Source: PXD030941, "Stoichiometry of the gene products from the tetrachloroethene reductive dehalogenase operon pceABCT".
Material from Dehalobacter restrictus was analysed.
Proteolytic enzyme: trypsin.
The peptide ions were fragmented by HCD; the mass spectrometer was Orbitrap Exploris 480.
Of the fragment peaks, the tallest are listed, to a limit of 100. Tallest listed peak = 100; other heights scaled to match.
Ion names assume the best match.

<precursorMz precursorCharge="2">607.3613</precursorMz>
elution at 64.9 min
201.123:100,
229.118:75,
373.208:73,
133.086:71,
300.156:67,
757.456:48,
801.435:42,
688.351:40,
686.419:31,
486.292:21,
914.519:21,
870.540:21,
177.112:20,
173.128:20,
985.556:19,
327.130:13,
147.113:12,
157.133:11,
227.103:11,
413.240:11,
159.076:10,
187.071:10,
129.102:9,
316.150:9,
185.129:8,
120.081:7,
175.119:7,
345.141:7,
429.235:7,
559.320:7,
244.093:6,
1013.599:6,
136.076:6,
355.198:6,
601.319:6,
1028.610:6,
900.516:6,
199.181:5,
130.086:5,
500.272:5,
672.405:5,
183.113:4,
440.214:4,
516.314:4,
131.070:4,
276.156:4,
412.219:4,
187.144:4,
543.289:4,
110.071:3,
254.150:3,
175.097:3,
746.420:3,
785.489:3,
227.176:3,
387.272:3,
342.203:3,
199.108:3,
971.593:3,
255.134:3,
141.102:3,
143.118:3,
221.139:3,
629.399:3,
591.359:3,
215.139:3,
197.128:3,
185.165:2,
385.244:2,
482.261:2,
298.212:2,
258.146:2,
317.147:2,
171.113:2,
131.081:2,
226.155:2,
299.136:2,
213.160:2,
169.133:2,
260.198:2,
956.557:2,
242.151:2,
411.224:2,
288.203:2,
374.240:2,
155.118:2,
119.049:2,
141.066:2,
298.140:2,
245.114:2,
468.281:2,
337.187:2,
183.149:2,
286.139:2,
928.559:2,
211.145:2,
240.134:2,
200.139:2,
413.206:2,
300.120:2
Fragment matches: y1 at 147.113, y2 at 260.198, y3 at 374.240, y5 at 559.320, y6 at 672.405, y7 at 785.489, y8 at 900.516, y9 at 1013.599, b2 at 201.123, b4 at 429.235, y1-H2O at 129.102, y1-NH3 at 130.086, b2-H2O at 183.113, b4-H2O at 411.224, a2 at 173.128
Rank 1: TVIDLLGQNIK (0.99)
Mods: none
Molecular formula: C54H96N14O17
Bonds covered: 8 of 10
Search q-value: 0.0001
Protein's organism: Dehalobacter restrictus
Stretches of unproven order: T1-V2, G7-Q8
Probable second peptide in the scan: DAGTIAGLEVLR (2+, m/z 607.84): y1 at 175.119, b2 at 187.071, b3 at 244.093, y2 at 288.203, b4 at 345.141, y3 at 387.272, y4 at 516.314, y5 at 629.399, y6 at 686.419, y7 at 757.456, y8 at 870.540, y9 at 971.593, y10 at 1028.610